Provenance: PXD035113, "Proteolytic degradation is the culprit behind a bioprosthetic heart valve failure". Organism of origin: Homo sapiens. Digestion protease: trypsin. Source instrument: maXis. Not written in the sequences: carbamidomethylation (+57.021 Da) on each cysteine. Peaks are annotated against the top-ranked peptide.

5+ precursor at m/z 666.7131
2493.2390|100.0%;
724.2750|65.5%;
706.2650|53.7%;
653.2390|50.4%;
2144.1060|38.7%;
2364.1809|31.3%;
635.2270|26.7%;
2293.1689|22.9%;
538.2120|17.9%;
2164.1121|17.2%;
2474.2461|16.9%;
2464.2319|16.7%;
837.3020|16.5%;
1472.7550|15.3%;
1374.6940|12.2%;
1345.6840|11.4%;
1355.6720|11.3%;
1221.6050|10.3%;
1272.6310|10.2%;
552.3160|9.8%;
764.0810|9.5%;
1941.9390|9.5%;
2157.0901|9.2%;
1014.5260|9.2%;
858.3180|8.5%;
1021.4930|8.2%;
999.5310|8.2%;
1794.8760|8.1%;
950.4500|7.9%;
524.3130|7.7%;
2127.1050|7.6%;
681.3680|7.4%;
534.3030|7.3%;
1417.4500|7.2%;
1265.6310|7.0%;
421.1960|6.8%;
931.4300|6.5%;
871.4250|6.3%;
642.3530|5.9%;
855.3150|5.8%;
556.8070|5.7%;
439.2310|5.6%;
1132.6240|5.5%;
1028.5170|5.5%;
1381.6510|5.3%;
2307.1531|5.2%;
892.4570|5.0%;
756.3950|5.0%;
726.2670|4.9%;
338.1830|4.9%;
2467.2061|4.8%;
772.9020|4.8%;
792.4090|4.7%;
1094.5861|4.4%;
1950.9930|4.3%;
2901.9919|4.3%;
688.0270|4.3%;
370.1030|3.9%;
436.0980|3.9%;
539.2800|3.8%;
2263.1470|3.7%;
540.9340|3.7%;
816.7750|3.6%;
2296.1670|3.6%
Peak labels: no ion series assigned
Likeliest peptide: unknown